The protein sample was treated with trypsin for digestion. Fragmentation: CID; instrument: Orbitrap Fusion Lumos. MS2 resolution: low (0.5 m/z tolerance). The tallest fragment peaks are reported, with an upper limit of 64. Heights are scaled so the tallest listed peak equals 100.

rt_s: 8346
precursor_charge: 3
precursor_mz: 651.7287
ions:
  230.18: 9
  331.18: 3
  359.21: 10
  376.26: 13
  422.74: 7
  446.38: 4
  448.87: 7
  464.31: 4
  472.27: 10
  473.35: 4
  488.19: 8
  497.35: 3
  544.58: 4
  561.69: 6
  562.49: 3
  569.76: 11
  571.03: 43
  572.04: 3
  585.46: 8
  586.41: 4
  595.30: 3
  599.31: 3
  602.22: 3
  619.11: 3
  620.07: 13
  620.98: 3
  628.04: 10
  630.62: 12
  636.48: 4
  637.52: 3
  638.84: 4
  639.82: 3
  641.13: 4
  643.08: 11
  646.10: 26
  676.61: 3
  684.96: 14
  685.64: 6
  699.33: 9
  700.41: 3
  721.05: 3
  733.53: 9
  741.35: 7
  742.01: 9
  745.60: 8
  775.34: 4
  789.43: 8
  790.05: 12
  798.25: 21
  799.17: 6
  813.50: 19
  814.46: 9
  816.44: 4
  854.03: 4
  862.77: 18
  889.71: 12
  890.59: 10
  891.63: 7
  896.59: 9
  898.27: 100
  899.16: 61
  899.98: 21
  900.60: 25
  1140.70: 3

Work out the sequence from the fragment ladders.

A precursor at m/z 651.7287 with charge 3+ means a neutral mass of 1952.164 Da.

y series read C-terminus first; origin at water plus a proton (19.018):
y1 376.26: +357.24 = K(+229.16)
y2 733.53: +357.27 = K(+229.16)
y3 896.59: +163.06 = Y
y5 1140.70: +244.11 = a gap that could be D + E, or F + P, or L/I + M, or M(+15.99) + P
What remains between the final y ion and the whole peptide (MH+)? 812.47 = unidentified residues

b ladder, starting at 1.007 for a proton, read from the N-terminus:
b1 359.21: +358.20 = E with the terminal +229.16
b2 472.27: +113.06 = L/I
b3 585.46: +113.19 = L/I
b4 699.33: +113.87 = N
b5 813.50: +114.17 = N

Together the steps give [+229.1629]-ELLNN[244.11]YK[+229.1629]K[+229.1629], with each open stretch written as its mass. L = Leu or Ile.

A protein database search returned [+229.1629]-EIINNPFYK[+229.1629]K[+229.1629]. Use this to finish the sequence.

PF accounts for the 244.11 gap (calc. 244.121).
The peptide's calculated mass is 1952.170 Da.

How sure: 99%
Ion assignments: y5^2+ 571.03, precursor-H2O^3+ 646.10, y9^2+ 798.25, b5 813.50, y7^2+ 684.96, y1 376.26, y6^2+ 628.04, b2 472.27, b1 359.21, y2 733.53, y3 896.59, b5 isotope 814.46, b4 699.33, b9^2+ 789.43, b3 585.46, y8^2+ 741.35, y3^2+ 448.87, b2 isotope 473.35, b3 isotope 586.41, a1 331.18, y5 1140.70, b4 isotope 700.41